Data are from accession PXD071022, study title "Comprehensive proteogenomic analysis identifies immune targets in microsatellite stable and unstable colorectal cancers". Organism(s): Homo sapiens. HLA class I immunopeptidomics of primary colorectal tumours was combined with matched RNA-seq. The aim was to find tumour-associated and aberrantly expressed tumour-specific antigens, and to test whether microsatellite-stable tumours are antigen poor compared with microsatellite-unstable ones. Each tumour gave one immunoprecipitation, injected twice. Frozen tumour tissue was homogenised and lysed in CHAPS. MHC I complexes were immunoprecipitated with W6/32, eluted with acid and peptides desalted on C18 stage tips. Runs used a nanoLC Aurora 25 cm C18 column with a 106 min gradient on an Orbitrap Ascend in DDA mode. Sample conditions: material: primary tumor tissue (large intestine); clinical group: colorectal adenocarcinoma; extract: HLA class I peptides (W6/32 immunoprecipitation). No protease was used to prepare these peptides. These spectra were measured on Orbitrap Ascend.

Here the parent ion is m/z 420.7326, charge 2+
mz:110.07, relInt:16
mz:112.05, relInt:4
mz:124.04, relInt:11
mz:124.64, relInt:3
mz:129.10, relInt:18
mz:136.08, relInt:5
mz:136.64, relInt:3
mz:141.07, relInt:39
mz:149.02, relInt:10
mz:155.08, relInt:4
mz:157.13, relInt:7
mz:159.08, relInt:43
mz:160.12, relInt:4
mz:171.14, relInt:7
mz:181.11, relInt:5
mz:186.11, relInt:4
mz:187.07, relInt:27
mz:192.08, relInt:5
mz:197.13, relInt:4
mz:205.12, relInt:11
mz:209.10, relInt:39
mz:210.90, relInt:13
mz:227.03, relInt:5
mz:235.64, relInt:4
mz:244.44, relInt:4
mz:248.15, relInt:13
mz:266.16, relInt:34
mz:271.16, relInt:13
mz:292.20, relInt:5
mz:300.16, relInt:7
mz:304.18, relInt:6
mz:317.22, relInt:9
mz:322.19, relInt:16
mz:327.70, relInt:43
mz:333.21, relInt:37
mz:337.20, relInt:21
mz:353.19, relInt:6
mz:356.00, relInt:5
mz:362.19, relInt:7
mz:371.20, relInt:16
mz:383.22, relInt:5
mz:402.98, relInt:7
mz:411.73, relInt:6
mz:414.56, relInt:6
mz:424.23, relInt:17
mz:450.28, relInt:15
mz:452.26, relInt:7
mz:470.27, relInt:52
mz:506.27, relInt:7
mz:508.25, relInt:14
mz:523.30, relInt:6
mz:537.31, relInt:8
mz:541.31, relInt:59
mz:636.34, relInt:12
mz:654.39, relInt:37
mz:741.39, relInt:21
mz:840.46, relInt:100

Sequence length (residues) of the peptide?
A total of 8 residues.

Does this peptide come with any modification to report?
Nope.

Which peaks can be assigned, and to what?
mz,ion
205.12,y2 +SV
333.21,y3 +K
470.27,y4 +H
235.64,y4^2
541.31,y5 +A
271.16,y5^2
654.39,y6 +I
327.70,y6^2
187.07,b2 +GE
300.16,b3 +I
508.25,b5 +AH
636.34,b6 +K
362.19,b7^2 +S
452.26,y4-H2O
523.30,y5-H2O
383.22,y7-H2O^2
353.19,b7-H2O^2
159.08,a2
411.73,precursor-H2O^2
840.46,precursor
181.11,internal AH-CO
209.10,internal AH
266.16,internal HK
322.19,internal IAH
337.20,internal AHK
424.23,internal AHKS
450.28,internal IAHK
110.07,immonium H

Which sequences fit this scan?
{"GEIAHKSV": "99%"}